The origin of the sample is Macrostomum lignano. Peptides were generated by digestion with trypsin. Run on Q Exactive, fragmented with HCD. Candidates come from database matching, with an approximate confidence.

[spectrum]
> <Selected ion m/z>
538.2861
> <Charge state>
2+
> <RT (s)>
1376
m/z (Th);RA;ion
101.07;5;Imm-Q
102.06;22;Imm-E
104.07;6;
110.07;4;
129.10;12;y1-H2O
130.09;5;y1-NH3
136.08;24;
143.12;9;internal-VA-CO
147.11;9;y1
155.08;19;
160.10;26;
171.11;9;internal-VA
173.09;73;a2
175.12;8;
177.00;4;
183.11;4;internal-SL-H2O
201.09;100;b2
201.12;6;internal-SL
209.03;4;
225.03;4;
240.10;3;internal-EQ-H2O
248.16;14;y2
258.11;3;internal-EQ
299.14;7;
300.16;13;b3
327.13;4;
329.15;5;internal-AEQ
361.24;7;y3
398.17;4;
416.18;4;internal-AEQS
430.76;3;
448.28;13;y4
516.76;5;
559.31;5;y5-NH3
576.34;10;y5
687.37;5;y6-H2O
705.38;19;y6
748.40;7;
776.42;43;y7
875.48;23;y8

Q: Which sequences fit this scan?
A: AEVAEQSLTK (0.99)

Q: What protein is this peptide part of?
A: Myosin heavy chain (BOX15_Mlig030327g1, A0A267EE99), residues 1907 to 1916 (shared; other genes: 4).

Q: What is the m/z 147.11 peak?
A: Peak at m/z 147.11, assigned y1: the last residue (K), charge 1+.

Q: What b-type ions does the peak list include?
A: b2 and b3.